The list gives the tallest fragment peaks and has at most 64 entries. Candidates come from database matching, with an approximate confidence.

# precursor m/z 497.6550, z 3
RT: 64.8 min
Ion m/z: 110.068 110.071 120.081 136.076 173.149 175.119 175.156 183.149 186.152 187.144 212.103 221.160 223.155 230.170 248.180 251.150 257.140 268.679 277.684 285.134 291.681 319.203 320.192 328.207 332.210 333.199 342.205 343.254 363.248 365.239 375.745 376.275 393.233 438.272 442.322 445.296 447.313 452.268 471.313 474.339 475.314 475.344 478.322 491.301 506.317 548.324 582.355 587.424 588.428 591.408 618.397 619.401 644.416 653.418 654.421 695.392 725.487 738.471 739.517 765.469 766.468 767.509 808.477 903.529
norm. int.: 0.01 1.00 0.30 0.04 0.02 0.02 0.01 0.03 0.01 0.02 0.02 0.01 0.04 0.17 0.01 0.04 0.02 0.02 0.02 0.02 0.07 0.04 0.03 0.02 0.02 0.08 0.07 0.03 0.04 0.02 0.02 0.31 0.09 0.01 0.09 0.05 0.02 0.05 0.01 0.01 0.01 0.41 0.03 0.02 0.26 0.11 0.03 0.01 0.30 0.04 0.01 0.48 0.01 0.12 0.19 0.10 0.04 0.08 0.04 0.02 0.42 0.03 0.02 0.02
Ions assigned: 376.275 y1; 475.344 y2; 588.428 y3; 725.487 y4; 363.248 y4 2+; 393.233 b1; 506.317 b2; 619.401 b3; 766.468 b4; 903.529 b5; 452.268 b5 2+; 365.239 a1; 478.322 a2; 591.408 a3; 738.471 a4; 223.155 int(HL-CO); 251.150 int(HL); 257.140 int(FH-CO); 285.134 int(FH); 110.071 imm(H); 120.081 imm(F); 136.076 imm(Y); 230.170 tag ion
Hits:
1. [TMT6plex]-YLLFHLVK[TMT6plex] | 0.99
Calculated mass: 1489.9427 Da
Error: +0.3 ppm
Intensity explained: 74%
Bonds covered: 7 of 7
Protein match: NADH dehydrogenase [ubiquinone] 1 alpha subcomplex subunit 9, mitochondrial (Ndufa9, Q9DC69)
Position in protein: 271-278
Protein's organism: Mus musculus
Measured neutral mass: 1489.943 Da
Order not fixed by the main ion series: none

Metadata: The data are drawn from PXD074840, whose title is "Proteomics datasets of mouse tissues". Species: Mus musculus. Recorded for this sample: strain: C57BL/6N; sex: male and female mixed in TMT set. The protease used was trypsin. Spectra were recorded on Orbitrap Exploris 240 using HCD fragmentation.